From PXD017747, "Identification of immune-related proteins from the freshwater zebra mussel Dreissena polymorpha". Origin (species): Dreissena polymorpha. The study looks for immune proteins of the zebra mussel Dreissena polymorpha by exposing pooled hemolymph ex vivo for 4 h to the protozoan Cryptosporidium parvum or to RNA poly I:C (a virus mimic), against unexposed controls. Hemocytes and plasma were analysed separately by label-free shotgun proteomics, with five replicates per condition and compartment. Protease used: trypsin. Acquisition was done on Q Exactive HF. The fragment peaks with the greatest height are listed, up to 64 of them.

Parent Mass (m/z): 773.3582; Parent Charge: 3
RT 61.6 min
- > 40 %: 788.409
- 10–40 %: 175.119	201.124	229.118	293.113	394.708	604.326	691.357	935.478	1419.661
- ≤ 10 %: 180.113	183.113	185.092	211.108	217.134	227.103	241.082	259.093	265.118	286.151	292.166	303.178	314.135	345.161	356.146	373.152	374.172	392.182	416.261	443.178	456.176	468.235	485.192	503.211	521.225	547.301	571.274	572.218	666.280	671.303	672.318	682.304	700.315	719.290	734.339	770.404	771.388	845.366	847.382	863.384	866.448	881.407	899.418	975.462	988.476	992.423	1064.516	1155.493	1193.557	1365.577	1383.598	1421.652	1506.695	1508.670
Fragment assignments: [(175.12, "y1"), (185.09, "internal SP"), (201.12, "a2"), (211.11, "b2-H2O"), (227.10, "internal PE"), (229.12, "b2"), (241.08, "internal EE-H2O"), (259.09, "internal EE"), (265.12, "internal YE-CO"), (286.15, "y2-NH3"), (292.17, "internal YK"), (293.11, "internal YE"), (303.18, "y2"), (314.14, "internal SPE"), (356.15, "internal PEE"), (373.15, "internal PSGM"), (374.17, "b3-H2O"), (392.18, "b3"), (394.71, "y7^2"), (416.26, "y3"), (443.18, "internal SPEE"), (456.18, "internal YEY"), (485.19, "internal PEEE"), (503.21, "b4-H2O"), (521.23, "b4"), (547.30, "y4"), (604.33, "y5"), (666.28, "b5-H2O"), (691.36, "y6"), (770.40, "y7-H2O"), (771.39, "y7-NH3"), (788.41, "y7"), (881.41, "b7-H2O"), (899.42, "b7"), (935.48, "y8"), (1064.52, "y9"), (1193.56, "y10"), (1365.58, "b11-H2O"), (1383.60, "b11"), (1419.66, "y12"), (1506.70, "y13")]
Possible sequences:
- EVYEYKSPEEEFPSGMLQR - firm
Modifications: none
Molecular formula: C103H152N24O35S
Error: -1.9 ppm
Explained intensity: 84%
Backbone bonds with an ion: 15 of 18
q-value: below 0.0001
Stretches of unproven order: E1-V2, Y5-K6, P8-E9